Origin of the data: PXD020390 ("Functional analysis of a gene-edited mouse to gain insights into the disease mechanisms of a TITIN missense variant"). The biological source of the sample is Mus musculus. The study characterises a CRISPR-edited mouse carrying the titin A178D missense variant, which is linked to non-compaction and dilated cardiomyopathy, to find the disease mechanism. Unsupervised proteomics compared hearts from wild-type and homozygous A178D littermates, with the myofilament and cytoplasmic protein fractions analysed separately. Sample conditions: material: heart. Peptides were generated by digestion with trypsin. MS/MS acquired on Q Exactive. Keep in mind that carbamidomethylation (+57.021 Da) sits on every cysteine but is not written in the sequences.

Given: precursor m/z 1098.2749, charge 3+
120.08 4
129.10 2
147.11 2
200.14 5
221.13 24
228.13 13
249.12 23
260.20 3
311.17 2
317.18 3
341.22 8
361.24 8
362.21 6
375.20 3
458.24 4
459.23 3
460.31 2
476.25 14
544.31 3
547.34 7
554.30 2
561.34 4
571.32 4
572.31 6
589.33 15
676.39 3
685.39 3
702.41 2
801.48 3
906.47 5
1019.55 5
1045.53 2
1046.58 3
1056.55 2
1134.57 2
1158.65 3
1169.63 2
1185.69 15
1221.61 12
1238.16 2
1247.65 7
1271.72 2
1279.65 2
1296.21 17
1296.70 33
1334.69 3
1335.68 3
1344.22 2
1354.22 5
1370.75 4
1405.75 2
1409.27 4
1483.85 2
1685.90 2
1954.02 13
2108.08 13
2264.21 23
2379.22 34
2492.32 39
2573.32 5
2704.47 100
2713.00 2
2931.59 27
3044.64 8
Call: TFINIIVLDRPGPPTGPVAISDITEESVTLK (0.99)
Mods: none
Formula: C149H246N36O47
Theoretical neutral mass: 3291.7966 Da
Matched intensity: 91%
Bond coverage: 22 of 30
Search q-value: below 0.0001
Protein match: Titin (Ttn, A2ASS6)
Residues: 28349-28379
Organism: Mus musculus
Precursor neutral mass: 3291.803 Da
Stretches of unproven order: T1-F2, P11-G12, P13-V18, T24-E25
Fragment ions: y1 (147.11), y2 (260.20), y3 (361.24), y4 (460.31), y5 (547.34), y6 (676.39), y8 (906.47), y9 (1019.55), y10 (1134.57), y11 (1221.61), y12 (1334.69), y13 (1405.75), y19 (1954.02), y21 (2108.08), y22 (2264.21), y23 (2379.22), y24 (2492.32), y25^2+ (1296.21), y26 (2704.47), y27^2+ (1409.27), y28 (2931.59), y29 (3044.64), b2 (249.12), b3 (362.21), b4 (476.25), b5 (589.33), b6 (702.41), b7 (801.48), b10 (1185.69), y1-H2O (129.10), y21-H2O^2+ (1045.53), y24-NH3^2+ (1238.16), y26-NH3^2+ (1344.22), b4-H2O (458.24), b4-NH3 (459.23), b5-H2O (571.32), b5-NH3 (572.31), b6-NH3 (685.39), a2 (221.13), a5 (561.34), IN-CO internal (200.14), IN internal (228.13), INI internal (341.22), FIN internal (375.20), immonium F (120.08), y25^2+ isotope (1296.70)